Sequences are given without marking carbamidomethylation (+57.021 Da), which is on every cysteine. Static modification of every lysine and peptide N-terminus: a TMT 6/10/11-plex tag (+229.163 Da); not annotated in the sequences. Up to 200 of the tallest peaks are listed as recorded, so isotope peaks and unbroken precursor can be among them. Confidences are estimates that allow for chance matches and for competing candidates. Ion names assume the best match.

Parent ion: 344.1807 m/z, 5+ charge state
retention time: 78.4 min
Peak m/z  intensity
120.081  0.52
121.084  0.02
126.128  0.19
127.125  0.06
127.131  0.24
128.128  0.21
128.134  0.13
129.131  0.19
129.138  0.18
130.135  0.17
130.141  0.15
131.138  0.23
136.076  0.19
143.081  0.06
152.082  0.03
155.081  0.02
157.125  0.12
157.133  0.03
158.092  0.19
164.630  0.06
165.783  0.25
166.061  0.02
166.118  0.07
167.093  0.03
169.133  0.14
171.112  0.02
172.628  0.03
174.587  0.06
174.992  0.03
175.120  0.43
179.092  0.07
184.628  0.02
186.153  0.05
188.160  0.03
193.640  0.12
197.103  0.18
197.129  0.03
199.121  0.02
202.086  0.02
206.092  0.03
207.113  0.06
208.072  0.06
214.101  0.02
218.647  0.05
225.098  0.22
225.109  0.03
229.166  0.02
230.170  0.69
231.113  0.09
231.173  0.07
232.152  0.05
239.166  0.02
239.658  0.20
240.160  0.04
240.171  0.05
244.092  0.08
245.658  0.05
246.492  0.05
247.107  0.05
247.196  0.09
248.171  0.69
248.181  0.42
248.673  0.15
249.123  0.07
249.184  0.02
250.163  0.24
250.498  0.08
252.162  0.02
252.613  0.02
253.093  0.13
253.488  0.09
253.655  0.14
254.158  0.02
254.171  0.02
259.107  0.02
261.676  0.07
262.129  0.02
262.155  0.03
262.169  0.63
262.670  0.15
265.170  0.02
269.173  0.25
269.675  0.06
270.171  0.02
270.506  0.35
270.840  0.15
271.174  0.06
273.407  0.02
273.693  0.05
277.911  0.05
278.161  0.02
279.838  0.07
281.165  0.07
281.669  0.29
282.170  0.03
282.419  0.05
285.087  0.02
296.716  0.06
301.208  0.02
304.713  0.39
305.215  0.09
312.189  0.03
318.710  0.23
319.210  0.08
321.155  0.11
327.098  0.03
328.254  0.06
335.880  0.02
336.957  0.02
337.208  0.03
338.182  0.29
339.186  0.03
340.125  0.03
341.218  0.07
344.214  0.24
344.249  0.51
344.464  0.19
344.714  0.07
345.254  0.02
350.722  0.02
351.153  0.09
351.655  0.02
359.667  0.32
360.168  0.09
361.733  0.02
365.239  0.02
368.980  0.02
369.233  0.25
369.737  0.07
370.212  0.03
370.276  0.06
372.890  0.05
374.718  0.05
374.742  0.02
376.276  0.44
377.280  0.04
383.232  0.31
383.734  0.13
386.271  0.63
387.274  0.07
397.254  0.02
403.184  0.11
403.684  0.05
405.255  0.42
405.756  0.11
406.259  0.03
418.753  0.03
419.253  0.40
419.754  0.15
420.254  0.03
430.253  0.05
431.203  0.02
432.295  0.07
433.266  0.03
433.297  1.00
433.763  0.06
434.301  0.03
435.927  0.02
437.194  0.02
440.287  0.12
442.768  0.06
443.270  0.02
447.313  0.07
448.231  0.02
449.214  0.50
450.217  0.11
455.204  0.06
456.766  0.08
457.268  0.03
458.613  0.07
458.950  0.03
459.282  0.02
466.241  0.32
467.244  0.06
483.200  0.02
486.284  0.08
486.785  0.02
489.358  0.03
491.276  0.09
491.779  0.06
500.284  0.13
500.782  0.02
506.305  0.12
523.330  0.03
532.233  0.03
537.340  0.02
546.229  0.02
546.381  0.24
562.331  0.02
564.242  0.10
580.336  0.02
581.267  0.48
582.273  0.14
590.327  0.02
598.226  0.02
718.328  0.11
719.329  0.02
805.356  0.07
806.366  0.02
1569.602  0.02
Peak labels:
y1: 175.120
y2: 338.182
y3: 466.241
y4: 581.267
y5: 718.328
y5++: 359.667
y6: 805.356
y6++: 403.184
b1: 386.271
b1++: 193.640
b2: 523.330
b2++: 262.169
b3++: 318.710
b4++: 383.232
b5++: 456.766
b6++: 500.284
y1-NH3: 158.092
y2-NH3: 321.155
y3-H2O: 448.231
y3-NH3: 449.214
y3-NH3++: 225.109
y4-NH3: 564.242
y5-NH3++: 351.153
y8-H2O++: 532.233
b2-NH3: 506.305
b2-NH3++: 253.655
b4-NH3++: 374.718
b6-H2O++: 491.276
SHD internal: 340.125
imm F: 120.081
imm Y: 136.076
tag ion: 230.170
tag reporter: 126.128
tag reporter: 127.125
tag reporter: 127.131
tag reporter: 128.128
tag reporter: 128.134
tag reporter: 129.131
tag reporter: 129.138
tag reporter: 130.135
tag reporter: 130.141
tag reporter: 131.138
imm F 13C: 121.084
tag ion 13C: 231.173
b2-NH3++ 13C: 254.158
b2++ 13C: 262.670
b3++ 13C: 319.210
y2 13C: 339.186
y5-NH3++ 13C: 351.655
y5++ 13C: 360.168
b4++ 13C: 383.734
b1 13C: 387.274
y6++ 13C: 403.684
y3-NH3 13C: 450.217
b5++ 13C: 457.268
y3 13C: 467.244
b6-H2O++ 13C: 491.779
b6++ 13C: 500.782
y4 13C: 582.273
y5 13C: 719.329
y6 13C: 806.366
Potential peptides:
1. RHLEFSHDQYR: 99%
Mods: only the fixed ones
Elemental formula: C73[13C]4H114N23[15N]O21
Matched intensity: 44%
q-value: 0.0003
Taxon: Homo sapiens
Order taken from the database: none

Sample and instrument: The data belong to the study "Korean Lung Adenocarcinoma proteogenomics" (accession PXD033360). Taxon: Homo sapiens. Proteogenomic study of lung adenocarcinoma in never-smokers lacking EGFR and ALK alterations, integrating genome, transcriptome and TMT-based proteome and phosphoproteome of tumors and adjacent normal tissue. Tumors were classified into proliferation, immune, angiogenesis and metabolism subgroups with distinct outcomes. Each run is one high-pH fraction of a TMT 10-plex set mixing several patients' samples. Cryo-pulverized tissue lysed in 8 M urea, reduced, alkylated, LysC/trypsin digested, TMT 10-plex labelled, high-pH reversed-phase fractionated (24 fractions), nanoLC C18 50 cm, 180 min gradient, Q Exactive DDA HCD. Sample conditions: material: lung tissue; clinical group: never-smoker lung adenocarcinoma without EGFR or ALK alteration; extract: tryptic peptides, high-pH reversed-phase fraction, global proteome; fraction: 8. Proteolysis was carried out with trypsin. Instrument and fragmentation method: Q Exactive, HCD.